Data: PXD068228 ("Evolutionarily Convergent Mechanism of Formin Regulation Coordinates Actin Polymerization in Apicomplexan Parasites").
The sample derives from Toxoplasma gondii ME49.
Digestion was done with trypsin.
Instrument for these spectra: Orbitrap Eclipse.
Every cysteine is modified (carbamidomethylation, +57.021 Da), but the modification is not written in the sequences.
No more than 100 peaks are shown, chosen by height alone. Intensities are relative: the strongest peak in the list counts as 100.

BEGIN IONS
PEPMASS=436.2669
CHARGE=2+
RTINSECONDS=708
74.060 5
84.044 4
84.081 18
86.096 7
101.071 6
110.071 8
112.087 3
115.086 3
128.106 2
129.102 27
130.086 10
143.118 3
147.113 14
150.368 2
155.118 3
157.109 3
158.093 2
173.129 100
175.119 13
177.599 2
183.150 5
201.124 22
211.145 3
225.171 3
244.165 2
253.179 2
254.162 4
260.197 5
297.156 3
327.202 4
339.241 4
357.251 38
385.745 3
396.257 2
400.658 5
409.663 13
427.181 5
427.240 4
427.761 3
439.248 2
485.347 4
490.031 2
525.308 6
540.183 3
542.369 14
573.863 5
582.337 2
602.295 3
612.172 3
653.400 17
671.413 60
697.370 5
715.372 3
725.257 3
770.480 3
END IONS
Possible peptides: {"TVEGKPLK": "99%"}
Modifications: none; Calculated mass: 870.5175 Da; Precursor error: +2.0 ppm; Intensity explained: 74%; Backbone bonds with an ion: 7 of 7; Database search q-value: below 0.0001; From protein: CW-type Zinc Finger protein (TGME49_232370, A0A125YTJ6); Protein's organism: Toxoplasma gondii; Observed mass: 870.519 Da; Stretches of unproven order: none
Fragment ions:
147.113 y1
260.197 y2
357.251 y3
485.347 y4
542.369 y5
671.413 y6
770.480 y7
385.745 y7 2+
201.124 b2
129.102 y1-H2O
130.086 y1-NH3
339.241 y3-H2O
653.400 y6-H2O
327.202 y6-H2O 2+
74.060 a1
173.129 a2
427.761 precursor-NH3 2+
183.150 PL-CO internal
211.145 PL internal
84.044 E-H2O immonium
84.081 K-NH3 immonium
86.096 L/I immonium